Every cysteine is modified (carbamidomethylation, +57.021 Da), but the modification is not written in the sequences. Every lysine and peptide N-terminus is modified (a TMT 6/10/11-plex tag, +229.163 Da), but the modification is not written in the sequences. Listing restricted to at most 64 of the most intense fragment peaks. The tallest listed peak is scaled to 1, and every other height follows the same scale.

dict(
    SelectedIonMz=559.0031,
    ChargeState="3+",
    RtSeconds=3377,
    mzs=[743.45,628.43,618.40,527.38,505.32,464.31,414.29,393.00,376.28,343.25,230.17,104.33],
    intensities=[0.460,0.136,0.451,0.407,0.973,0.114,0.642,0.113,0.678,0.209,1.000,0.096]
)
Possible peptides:
1. IALTDNSLIEK (99%)
Calculated monoisotopic mass: 1673.9969 Da
Bond coverage: 8 of 10
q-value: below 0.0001
From protein: Large ribosomal subunit protein uL30 (rpl7, Q6Q417)
Protein positions: 165-175
Organism: Danio rerio
Order not fixed by the main ion series: N6-L8
Assigned peaks: 230.17 = intact tag | 505.32 = y2 | 376.28 = y1 | 414.29 = b2 | 743.45 = b5 | 618.40 = y3 | 527.38 = b3 | 343.25 = b1 | 628.43 = b4

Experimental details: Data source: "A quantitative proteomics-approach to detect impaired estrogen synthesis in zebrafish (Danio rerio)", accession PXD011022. The biological source of the sample is Danio rerio. The sample: material: testis; time: 21 days exposure. The proteins underwent trypsin digestion. Acquisition was done on Q Exactive.